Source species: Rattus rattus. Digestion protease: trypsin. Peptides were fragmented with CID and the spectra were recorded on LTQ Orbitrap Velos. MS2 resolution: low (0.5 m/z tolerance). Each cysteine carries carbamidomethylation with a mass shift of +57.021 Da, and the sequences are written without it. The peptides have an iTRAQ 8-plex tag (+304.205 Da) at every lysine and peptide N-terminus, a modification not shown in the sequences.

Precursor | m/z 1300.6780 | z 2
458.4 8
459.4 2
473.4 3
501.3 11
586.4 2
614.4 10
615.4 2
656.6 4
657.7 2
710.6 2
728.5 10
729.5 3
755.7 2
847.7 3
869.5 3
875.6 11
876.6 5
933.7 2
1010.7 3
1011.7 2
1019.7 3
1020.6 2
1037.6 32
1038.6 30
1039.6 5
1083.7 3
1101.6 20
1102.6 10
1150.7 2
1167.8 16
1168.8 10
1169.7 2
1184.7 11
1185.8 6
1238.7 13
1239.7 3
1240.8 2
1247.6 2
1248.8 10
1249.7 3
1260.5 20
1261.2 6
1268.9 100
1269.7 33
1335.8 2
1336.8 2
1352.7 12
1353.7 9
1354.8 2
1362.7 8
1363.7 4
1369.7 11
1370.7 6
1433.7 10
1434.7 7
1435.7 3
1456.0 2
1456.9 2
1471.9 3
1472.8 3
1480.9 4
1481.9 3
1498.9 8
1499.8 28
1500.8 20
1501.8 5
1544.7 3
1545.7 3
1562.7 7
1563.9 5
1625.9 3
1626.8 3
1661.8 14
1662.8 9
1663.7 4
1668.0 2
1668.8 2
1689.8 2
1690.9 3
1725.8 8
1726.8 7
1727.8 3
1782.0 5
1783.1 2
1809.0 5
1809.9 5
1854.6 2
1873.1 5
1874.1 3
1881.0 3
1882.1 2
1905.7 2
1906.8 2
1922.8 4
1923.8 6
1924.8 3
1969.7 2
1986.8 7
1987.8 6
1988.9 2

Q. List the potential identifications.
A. PVLNFYEANFPANVM(+15.99)DVIAR
Certainty: 0.99

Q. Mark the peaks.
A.
- 458.4: y4+
- 459.4: y4+ isotope
- 473.4: a2+
- 501.3: b2+
- 586.4: a3+
- 614.4: b3+
- 615.4: b3+ isotope
- 728.5: b4+
- 729.5: b4+ isotope
- 847.7: a5+
- 875.6: b5+
- 876.6: b5+ isotope
- 933.7: y8+
- 1010.7: a6+
- 1038.6: b6+
- 1039.6: b6+ isotope
- 1083.7: y10-H2O+
- 1101.6: y10+
- 1102.6: y10+ isotope
- 1150.7: b7-NH3+
- 1167.8: b7+
- 1168.8: b7+ isotope
- 1238.7: b8+
- 1239.7: b8+ isotope
- 1248.8: y11+
- 1249.7: y11+ isotope
- 1335.8: b9-NH3+
- 1352.7: b9+
- 1353.7: b9+ isotope
- 1362.7: y12+
- 1363.7: y12+ isotope
- 1433.7: y13+
- 1434.7: y13+ isotope
- 1471.9: a10+
- 1499.8: b10+
- 1500.8: b10+ isotope
- 1562.7: y14+
- 1563.9: y14+ isotope
- 1668.0: b12+
- 1668.8: b12+ isotope
- 1725.8: y15+
- 1726.8: y15+ isotope
- 1782.0: b13+
- 1783.1: b13+ isotope
- 1881.0: b14+
- 1882.1: b14+ isotope

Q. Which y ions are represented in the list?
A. y4, y8, y10, y11, y12, y13, y14 and y15.

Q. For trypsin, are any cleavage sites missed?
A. Zero missed sites.

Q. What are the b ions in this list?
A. b2, b3, b4, b5, b6, b7, b8, b9, b10, b12, b13 and b14.

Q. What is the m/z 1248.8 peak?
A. Assignment for m/z 1248.8: y11+, i.e. the last 11 residues (FPANVMDVIAR), charge 1+.